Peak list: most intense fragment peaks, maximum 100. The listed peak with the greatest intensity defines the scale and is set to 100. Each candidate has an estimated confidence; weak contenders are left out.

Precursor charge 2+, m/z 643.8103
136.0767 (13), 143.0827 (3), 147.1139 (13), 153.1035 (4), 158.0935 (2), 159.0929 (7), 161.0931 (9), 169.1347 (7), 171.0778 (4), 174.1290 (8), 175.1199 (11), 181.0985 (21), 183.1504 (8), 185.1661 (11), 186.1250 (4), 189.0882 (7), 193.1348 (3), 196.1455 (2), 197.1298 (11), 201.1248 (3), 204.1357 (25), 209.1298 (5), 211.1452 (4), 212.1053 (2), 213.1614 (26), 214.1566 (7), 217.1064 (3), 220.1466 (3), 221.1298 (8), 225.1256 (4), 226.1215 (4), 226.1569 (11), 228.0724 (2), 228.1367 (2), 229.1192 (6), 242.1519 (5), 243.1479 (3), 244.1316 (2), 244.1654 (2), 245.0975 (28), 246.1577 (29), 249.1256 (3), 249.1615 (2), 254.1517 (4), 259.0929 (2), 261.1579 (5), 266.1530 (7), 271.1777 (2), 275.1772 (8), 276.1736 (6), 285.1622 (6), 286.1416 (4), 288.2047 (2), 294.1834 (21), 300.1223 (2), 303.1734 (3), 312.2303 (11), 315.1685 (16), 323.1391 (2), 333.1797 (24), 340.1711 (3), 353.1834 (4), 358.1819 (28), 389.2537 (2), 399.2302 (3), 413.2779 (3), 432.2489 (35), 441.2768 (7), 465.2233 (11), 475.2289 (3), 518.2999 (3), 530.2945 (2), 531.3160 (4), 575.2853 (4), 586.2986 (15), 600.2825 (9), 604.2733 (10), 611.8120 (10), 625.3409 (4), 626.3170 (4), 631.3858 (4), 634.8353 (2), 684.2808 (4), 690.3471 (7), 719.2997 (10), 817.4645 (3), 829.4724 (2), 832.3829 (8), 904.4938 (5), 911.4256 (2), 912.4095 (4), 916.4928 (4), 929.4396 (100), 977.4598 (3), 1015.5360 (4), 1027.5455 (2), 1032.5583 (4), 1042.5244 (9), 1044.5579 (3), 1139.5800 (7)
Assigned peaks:
158.0935: y1-NH3
175.1199: y1
181.0985: b2-CH4SO
245.0975: b2
246.1577: y2
294.1834: b3-CH4SO
340.1711: b3-H2O
358.1819: b3
465.2233: y8++
475.2289: y4
604.2733: y5
611.8120: precursor-CH4SO++
719.2997: y6
832.3829: y7
911.4256: y8-H2O
912.4095: y8-NH3
929.4396: y8
977.4598: b9-CH4SO
1042.5244: y9
1139.5800: y10
Candidate sequences:
* M(ox)PLPLDENDAR (99%)
Mods: oxidation on M1
Formula: C53H87N15O20S
Matched intensity: 39%
Cleavages seen: 9 of 10
Protein: Carboxylesterase type B domain-containing protein (A0A8R2ALI7)
Species: Bombyx mori

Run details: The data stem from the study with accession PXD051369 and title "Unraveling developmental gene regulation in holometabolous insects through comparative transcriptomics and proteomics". Source species: Bombyx mori. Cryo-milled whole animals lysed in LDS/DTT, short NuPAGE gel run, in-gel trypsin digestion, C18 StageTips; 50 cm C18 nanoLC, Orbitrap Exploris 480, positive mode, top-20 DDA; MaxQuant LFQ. The sample: material: whole animal; time: egg, freshly laid (white); stage: egg. Enzyme used for proteolysis: trypsin. MS instrument: Orbitrap Exploris 480 | fragmentation: HCD.